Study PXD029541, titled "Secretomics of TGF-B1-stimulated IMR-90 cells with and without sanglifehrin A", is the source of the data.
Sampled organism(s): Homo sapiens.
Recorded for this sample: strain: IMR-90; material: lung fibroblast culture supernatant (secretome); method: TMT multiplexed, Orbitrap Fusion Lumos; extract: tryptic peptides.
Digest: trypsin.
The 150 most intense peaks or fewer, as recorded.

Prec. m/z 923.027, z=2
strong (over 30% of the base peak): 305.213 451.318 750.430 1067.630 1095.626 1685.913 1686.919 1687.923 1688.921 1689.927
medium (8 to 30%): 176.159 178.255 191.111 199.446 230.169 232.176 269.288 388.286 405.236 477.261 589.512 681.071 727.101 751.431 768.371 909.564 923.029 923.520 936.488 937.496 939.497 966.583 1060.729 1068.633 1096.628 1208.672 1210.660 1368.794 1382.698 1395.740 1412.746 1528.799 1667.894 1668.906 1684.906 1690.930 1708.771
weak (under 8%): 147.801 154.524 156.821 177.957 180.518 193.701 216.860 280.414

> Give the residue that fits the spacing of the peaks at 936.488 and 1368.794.
For a gap of 432.306, the match is lysine (K) with a TMTpro tag, with residue mass 432.302.

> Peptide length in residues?
9 amino acid residues.

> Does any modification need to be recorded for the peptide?
Yes, as follows: a TMTpro tag on the N-terminus, a TMTpro tag on K3, oxidation on P6 and a TMTpro tag on K9.

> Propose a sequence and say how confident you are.
[TMTpro]-GDK[TMTpro]GEP[Oxidation]GEK[TMTpro] 90%

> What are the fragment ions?
tag ion 305.213
y1 451.318
b2 477.261
y4 750.430
y4 M+1 751.431
b3 909.564
precursor^2+ 923.029
y6 936.488
b4 966.583
a5 1067.630
a5 M+1 1068.633
b5 1095.626
b5 M+1 1096.628
b6 1208.672
y7 1368.794